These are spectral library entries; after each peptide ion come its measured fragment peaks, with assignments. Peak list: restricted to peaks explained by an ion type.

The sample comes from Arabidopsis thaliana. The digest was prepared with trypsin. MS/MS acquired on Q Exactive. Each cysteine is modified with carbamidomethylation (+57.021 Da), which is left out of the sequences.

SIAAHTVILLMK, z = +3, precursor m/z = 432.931
peak 129.103 / 16 [y1-H2O]
peak 130.087 / 12 [y1-NH3]
peak 147.114 / 20 [y1]
peak 173.129 / 100 [a2]
peak 199.182 / 3 [internal-IL-CO]
peak 201.124 / 15 [b2]
peak 209.105 / 4 [internal-AH]
peak 227.176 / 4 [internal-IL]
peak 239.115 / 5 [internal-HT]
peak 260.145 / 2 [y2-H2O]
peak 278.154 / 14 [y2]
peak 280.142 / 9 [internal-AAH]
peak 314.209 / 5 [internal-TVI]
peak 326.245 / 2 [internal-VIL]
peak 381.187 / 4 [internal-AAHT]
peak 391.240 / 6 [y3]
peak 427.294 / 4 [internal-TVIL]
peak 451.269 / 2 [internal-HTVI]
peak 452.263 / 2 [a5]
peak 462.246 / 6 [b5-H2O]
peak 468.790 / 12 [y8-H2O^2]
peak 477.796 / 11 [y8^2]
peak 480.257 / 6 [b5]
peak 504.318 / 6 [y4]
peak 539.828 / 4 [y10-H2O^2]
peak 548.833 / 5 [y10^2]
peak 617.411 / 4 [y5]
peak 716.480 / 5 [y6]
peak 817.525 / 12 [y7]
Match confidence: high, 99%